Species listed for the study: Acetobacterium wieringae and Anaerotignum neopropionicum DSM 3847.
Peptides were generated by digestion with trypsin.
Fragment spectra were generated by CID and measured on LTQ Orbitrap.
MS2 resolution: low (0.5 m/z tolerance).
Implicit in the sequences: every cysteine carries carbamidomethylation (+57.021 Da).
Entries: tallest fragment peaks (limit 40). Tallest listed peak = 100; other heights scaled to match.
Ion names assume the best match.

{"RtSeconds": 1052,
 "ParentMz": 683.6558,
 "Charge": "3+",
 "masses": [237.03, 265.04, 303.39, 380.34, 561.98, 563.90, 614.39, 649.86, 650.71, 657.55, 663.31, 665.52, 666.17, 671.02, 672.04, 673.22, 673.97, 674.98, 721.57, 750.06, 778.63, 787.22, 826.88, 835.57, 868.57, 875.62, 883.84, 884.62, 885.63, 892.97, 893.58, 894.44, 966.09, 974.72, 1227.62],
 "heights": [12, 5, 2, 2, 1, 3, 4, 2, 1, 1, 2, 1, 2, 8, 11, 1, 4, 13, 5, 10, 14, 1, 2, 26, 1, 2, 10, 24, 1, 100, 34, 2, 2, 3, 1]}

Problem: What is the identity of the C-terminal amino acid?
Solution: Lysine, symbol K.

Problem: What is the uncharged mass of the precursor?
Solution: By the relation M = (m/z − 1.00728) × 3, M is 2047.946 Da.

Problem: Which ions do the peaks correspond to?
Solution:
563.90	y10(2+)
1227.62	y11
614.39	y11(2+)
671.02	y12(2+)
721.57	y13(2+)
750.06	y14(2+)
778.63	y15(2+)
835.57	y16(2+)
892.97	y17(2+)
974.72	y18(2+)
265.04	b2
883.84	y17-H2O(2+)
237.03	a2

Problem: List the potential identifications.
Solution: TYDNGGTITYNSGLSSDRK, high

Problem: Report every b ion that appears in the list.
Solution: b2.

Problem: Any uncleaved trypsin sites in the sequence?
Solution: After R18; 1 in total.